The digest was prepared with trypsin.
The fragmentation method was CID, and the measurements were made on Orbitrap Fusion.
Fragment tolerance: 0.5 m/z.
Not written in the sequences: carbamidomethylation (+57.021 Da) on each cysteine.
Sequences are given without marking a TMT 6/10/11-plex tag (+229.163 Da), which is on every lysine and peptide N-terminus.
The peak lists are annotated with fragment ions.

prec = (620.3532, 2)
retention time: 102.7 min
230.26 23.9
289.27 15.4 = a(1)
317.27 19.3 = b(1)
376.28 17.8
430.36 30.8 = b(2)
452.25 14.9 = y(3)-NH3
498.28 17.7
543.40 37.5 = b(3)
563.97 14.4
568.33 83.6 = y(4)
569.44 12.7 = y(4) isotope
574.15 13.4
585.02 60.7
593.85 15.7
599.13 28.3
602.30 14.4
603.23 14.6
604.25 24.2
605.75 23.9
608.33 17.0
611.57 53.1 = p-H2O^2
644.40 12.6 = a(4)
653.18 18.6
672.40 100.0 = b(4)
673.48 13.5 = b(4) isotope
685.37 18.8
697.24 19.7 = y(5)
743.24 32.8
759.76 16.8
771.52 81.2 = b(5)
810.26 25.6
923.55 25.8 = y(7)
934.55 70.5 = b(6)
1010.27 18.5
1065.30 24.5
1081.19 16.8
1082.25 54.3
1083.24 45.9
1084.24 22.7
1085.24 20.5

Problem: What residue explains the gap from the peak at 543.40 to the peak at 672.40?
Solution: A residue mass of 129.04, that of glutamate (E), matches the observed gap of 129.00.

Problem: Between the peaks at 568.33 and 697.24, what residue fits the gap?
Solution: The residue mass of glutamate (E) is 129.04, which matches the gap of 128.91.

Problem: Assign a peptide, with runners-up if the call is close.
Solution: SLIEVYMR [99%]

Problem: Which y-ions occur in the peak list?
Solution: y4, y5 and y7.

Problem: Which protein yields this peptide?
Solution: Alpha-N-acetylgalactosaminidase (NAGA, P17050), residues 322 to 329.

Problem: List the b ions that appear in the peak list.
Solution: b1, b2, b3, b4, b5 and b6.

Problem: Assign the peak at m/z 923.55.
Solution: The ion y(7) gives the peak at m/z 923.55; it corresponds to the last 7 residues (LIEVYMR), charge 1+.